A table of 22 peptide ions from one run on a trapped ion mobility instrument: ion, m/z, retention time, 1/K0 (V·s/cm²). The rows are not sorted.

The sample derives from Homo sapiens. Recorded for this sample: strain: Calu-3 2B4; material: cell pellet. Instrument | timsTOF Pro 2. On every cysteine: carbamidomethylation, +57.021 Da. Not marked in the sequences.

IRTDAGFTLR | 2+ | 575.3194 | 24.3 min | 0.909
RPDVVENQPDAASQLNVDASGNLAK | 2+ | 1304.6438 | 31.9 min | 1.290
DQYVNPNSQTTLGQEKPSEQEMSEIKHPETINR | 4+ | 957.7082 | 30.4 min | 1.038
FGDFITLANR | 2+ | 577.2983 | 40.7 min | 0.876
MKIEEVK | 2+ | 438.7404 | 12.7 min | 0.785
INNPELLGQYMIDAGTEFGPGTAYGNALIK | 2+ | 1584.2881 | 53.2 min | 1.498
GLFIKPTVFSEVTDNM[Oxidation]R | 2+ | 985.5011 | 41.7 min | 1.178
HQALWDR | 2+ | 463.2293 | 15.3 min | 0.799
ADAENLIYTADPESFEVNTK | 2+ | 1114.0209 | 43.6 min | 1.236
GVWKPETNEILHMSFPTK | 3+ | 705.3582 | 40.1 min | 0.959
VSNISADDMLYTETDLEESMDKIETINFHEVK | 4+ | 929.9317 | 51.0 min | 1.128
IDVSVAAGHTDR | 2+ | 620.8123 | 18.7 min | 0.962
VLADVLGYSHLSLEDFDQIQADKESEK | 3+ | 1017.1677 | 46.8 min | 1.200
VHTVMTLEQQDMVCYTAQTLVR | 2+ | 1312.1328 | 42.9 min | 1.366
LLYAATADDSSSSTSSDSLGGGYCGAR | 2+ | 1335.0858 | 34.7 min | 1.310
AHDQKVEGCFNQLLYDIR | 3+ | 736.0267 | 39.6 min | 0.915
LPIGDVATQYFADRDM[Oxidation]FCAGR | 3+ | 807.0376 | 43.5 min | 0.990
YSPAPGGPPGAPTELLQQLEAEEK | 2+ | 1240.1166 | 48.1 min | 1.308
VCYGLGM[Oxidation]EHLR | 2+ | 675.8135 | 22.6 min | 0.953
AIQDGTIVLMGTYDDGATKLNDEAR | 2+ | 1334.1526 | 41.3 min | 1.451
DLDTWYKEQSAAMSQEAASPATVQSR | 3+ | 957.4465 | 41.0 min | 1.120
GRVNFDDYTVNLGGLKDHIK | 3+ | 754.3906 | 36.7 min | 0.993